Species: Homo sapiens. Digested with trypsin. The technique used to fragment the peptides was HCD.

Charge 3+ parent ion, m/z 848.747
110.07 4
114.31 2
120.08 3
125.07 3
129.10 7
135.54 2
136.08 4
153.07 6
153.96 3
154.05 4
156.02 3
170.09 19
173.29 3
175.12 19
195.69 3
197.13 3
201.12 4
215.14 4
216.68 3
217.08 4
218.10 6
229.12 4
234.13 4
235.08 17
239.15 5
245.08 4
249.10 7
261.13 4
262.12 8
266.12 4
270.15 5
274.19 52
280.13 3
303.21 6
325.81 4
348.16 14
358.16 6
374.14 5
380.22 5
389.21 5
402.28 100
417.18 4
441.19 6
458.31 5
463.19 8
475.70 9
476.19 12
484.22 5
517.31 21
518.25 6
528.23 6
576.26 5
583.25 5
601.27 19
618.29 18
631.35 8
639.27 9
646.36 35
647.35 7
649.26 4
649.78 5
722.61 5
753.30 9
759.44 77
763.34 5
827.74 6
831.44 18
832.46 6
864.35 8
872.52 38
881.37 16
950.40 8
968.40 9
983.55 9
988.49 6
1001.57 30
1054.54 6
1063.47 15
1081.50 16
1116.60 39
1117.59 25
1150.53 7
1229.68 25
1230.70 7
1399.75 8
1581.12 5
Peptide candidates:
1. NMQHQNQSLSM[Oxidation]LDEILEDVRK | near certain, 99%
Source protein: Transmembrane and coiled-coil domain-containing protein 3 (TMCO3, Q6UWJ1)
Protein's organism: Homo sapiens
Order not shown by the fragments: N1-Q3, H4-Q5, S10-M11, R20-K21
Fragment assignments: 402.28 y3, 759.44 y6, 1116.60 y9, 872.52 y7, 646.36 y5, 1001.57 y8, 1229.68 y10, 517.31 y4, 235.08 SM[Oxidation] internal, 1081.50 b9, 881.37 b7, 1063.47 b9-H2O, 348.16 LSM[Oxidation] internal, 476.19 b8-NH3^2+, 475.70 b8-H2O^2+, 639.27 b5, 983.55 y8-H2O, 968.40 b8, 753.30 b6, 463.19 SM[Oxidation]LD internal, 864.35 b7-NH3, 1399.75 y12-CH4SO, 950.40 b8-H2O, 129.10 y1-H2O, 358.16 LDE internal, 441.19 b7^2+, 303.21 y2, 218.10 a2, 374.14 b3, 576.26 b10-NH3^2+, 380.22 y6^2+, 763.34 b13-H2O^2+, 266.12 QH internal, 245.08 DE internal, 217.08 DE-CO internal, 229.12 LD internal, 261.13 M[Oxidation]L internal, 110.07 Imm-H, 201.12 SL internal